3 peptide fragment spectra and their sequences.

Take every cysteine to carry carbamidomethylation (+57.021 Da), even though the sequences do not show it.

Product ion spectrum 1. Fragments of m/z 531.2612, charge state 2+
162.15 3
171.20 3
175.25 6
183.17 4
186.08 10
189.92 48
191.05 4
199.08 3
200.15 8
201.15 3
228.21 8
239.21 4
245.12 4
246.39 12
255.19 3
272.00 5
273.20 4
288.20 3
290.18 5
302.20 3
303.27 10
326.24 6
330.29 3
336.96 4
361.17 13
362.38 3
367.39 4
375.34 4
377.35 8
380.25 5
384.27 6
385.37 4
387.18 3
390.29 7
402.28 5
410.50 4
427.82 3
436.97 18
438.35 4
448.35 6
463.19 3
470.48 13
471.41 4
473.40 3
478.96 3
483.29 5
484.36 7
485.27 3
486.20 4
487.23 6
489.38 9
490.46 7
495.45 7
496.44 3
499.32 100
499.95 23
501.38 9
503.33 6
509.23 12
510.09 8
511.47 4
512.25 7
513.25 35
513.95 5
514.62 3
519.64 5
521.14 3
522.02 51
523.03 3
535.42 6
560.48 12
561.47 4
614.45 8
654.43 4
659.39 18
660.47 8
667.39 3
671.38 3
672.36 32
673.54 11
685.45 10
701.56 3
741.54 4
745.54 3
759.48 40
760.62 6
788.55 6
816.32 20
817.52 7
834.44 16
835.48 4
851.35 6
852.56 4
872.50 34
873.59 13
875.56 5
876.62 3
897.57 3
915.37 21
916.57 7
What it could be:
1) [+42.0106]-M[+15.9949]LSHSAMVK - confident, 99%
Precursor error: +3.1 ppm | Stretches of unproven order: none
Fragment matches:
  162.15 a(1)
  189.92 b(1)
  228.21 y(2)-H2O
  246.39 y(2)
  303.27 b(2)
  377.35 y(3)
  390.29 b(3)
  436.97 y(8)^2
  448.35 y(4)
  509.23 b(4)-H2O
  522.02 parent-H2O^2
  535.42 y(5)
  654.43 y(6)-H2O
  667.39 b(6)-H2O
  672.36 y(6)
  673.54 y(6) 13C
  685.45 b(6)
  759.48 y(7)
  760.62 y(7) 13C
  816.32 b(7)
  817.52 b(7) 13C
  872.50 y(8)
  873.59 y(8) 13C
  915.37 b(8)

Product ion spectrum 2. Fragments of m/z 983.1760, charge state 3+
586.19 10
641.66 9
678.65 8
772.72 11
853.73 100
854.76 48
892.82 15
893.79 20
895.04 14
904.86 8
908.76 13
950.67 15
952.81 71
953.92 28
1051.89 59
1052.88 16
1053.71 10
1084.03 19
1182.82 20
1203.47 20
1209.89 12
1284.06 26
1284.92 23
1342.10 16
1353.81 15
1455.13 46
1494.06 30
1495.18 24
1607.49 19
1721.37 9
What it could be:
1) IKTADQDLVVDAGQPLTMVVPYDAYPK - probable, 90%
Precursor error: +0.4 ppm | Stretches of unproven order: I1-K2, T3-D7, L8-V10, D11-Q14, P15-L16, P21-K27
Fragment matches:
  772.72 b(7)
  853.73 y(7)
  854.76 y(7) 13C
  952.81 y(8)
  953.92 y(8) 13C
  1051.89 y(9)
  1052.88 y(9) 13C
  1084.03 b(10)
  1182.82 y(10)
  1284.06 y(11)
  1284.92 y(11) 13C
  1353.81 y(25)^2
  1455.13 b(14)
  1494.06 y(13)
  1495.18 y(13) 13C

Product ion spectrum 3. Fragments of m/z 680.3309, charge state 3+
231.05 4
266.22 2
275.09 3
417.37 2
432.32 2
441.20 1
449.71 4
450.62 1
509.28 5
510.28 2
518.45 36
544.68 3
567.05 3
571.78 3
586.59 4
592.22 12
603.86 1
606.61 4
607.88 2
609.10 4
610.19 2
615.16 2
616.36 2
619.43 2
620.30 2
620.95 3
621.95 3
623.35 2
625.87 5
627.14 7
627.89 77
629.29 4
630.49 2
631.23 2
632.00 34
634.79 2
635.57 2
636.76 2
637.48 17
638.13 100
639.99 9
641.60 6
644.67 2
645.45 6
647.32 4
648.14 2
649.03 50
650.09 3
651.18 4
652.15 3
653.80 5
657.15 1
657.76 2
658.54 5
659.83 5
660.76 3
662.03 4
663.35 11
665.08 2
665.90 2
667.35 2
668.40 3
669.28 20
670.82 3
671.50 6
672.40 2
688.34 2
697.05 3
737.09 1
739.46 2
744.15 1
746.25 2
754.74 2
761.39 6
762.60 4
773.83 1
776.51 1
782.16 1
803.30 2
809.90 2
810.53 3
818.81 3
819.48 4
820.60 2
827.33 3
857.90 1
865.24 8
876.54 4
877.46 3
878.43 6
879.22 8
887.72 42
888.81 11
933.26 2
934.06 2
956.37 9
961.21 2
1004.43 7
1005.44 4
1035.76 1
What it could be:
1) KHHEDEIDHHSKEIER - confident, 99%
Precursor error: +4.5 ppm | Stretches of unproven order: H3-D5, E6-D8, S11-R16
Fragment matches:
  266.22 b(2)
  518.45 y(8)^2
  592.22 y(14)^3
  629.29 b(5)-H2O
  639.99 b(10)^2
  647.32 b(5)
  761.39 y(6)
  879.22 y(14)-NH3^2
  887.72 y(14)^2
  956.37 y(15)^2
  1004.43 b(8)
  1005.44 b(8) 13C

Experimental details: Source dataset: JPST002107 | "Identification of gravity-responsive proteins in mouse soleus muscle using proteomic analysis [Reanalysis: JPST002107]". Derived from Mus musculus. Proteomic study of mouse soleus muscle under altered gravity (spaceflight, hypergravity and hindlimb unloading) to find gravity-responsive proteins linked to muscle and bone loss. Muscles from male C57BL/6J mice were analysed against matched controls, and soluble and insoluble protein fractions appear to have been measured separately. The protease used was trypsin. Instrument used: LTQ Orbitrap Elite. Fragmentation used: CID. MS2 resolution: low (0.5 m/z tolerance).